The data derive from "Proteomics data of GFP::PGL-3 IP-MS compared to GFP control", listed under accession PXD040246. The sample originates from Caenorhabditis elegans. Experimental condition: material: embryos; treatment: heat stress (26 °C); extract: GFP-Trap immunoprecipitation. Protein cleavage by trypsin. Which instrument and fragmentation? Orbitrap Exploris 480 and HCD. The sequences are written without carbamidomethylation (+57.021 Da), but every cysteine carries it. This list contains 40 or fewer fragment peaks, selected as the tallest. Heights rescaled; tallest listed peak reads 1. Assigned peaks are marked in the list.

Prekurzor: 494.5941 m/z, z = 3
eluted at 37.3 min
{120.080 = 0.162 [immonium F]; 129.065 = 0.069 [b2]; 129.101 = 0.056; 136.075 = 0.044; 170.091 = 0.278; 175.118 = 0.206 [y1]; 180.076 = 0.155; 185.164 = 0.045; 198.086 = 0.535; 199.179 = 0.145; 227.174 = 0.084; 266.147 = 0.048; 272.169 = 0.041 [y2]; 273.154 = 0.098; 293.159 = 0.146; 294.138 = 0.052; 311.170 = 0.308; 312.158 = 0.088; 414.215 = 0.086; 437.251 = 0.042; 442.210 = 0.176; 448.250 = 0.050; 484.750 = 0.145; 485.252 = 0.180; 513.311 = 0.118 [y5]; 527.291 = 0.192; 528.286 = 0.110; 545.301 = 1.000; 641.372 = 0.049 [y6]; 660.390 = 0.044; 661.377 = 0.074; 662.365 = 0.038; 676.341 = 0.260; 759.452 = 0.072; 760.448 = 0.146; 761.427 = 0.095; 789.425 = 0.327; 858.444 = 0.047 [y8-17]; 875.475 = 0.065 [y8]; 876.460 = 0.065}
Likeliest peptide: AGPMLHSFQGALPR
Chance of being right: 0.90
Runners-up: none found
Mods: none; Formula: C66H104N20O17S; Error: -0.3 ppm; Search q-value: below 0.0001